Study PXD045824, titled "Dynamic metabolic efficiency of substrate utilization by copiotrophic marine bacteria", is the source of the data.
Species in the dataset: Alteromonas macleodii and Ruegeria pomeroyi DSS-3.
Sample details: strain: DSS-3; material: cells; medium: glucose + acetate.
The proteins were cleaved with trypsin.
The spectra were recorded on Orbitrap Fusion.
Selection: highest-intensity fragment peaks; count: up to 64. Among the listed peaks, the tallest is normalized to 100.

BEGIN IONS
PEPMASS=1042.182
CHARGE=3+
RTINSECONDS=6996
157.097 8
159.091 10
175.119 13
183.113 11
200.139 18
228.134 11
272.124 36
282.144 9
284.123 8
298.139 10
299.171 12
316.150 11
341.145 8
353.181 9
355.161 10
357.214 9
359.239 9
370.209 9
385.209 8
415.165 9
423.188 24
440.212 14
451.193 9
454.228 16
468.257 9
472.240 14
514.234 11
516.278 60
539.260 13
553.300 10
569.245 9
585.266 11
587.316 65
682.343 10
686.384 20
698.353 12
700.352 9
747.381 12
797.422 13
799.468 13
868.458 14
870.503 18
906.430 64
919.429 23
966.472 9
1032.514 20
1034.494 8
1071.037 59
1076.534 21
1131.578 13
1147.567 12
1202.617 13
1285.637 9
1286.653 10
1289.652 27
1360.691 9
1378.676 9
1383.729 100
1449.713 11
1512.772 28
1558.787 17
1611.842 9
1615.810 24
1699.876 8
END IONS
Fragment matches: 159.09 imm. W; 175.12 y1; 200.14 a2; 228.13 b2; 272.12 int(PSS); 282.14 b3-NH3; 284.12 int(ADP); 299.17 b3; 353.18 b4-NH3; 370.21 b4; 385.21 int(LPSS); 468.26 int(DPRV); 539.26 b5-NH3; 906.43 y8; 966.47 b9-H2O; 1071.04 y19++; 1076.53 y10; 1147.57 y11; 1285.64 b24-NH3++
Peptide candidates:
1. QVAAWLEADPRVDYVTYAGLPSSPYAER | 90%
Calculated mass: 3123.5302 Da | Bonds covered: 8 of 27 | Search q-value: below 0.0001 | Source protein: O-acetylhomoserine aminocarboxypropyltransferase (SPO1431, Q5LTI3) | Protein's organism: Ruegeria pomeroyi | Neutral mass: 3123.524 Da | Residues the ladder does not order: Q1-V2, W5-D9, P10-Y17, G19-L20, P21-E27